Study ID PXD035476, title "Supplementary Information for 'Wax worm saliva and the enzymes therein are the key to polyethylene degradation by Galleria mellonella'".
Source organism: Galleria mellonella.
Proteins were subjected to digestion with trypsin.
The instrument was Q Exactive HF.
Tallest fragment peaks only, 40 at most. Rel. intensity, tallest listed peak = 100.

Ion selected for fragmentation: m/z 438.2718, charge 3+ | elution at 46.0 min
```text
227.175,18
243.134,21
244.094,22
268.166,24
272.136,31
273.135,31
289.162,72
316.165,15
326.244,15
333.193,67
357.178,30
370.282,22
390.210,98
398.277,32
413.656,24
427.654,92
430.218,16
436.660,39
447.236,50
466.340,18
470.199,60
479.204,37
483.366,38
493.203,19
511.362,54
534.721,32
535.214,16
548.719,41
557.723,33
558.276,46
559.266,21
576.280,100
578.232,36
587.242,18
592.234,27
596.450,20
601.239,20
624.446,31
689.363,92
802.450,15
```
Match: K(cam)VLLLLENWK - 45%; (cam)-KVLLLLENWK - 30%; something else - 25%
Positional isomers that this scan does not fully resolve.
Neutral mass: 1311.794 Da
Explained peaks (top candidate): 333.193 [y2], 447.236 [y3], 576.280 [y4], 689.363 [y5], 802.450 [y6], 398.277 [b3], 511.362 [b4], 624.446 [b5], 316.165 [y2-NH3], 268.166 [b2-NH3], 370.282 [a3], 483.366 [a4], 596.450 [a5], 326.244 [internal-VLL], 357.178 [internal-LEN]